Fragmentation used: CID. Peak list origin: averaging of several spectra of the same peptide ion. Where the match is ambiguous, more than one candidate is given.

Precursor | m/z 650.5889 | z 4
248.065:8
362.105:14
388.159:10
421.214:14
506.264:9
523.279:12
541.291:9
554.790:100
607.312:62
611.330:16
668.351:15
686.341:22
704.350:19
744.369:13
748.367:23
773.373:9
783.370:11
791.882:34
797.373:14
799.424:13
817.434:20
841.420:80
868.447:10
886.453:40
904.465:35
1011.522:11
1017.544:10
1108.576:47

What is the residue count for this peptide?
It has 23 residues.

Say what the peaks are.
554.79 y10^2; 841.42 y7; 607.31 y5; 1108.58 y10; 886.45 b8-H2O; 904.47 b8; 791.88 y14^2; 748.37 y13^2; 686.34 b6-H2O; 817.43 b7; 704.35 b6; 611.33 y11^2; 668.35 y12^2; 362.11 internal SC[Carbamidomethyl]N; 421.21 y7^2; 799.42 b7-H2O; 744.37 y6; 523.28 b5-H2O; 1011.52 y9; 783.37 y14-NH3^2; 1017.54 b9; 388.16 internal C[Carbamidomethyl]NL; 506.26 y9^2; 541.29 b5; 248.07 internal SC[Carbamidomethyl]

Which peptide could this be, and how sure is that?
ESKPVYLSISC[Carbamidomethyl]NLPGLPHPTFSR
ID confidence: 99%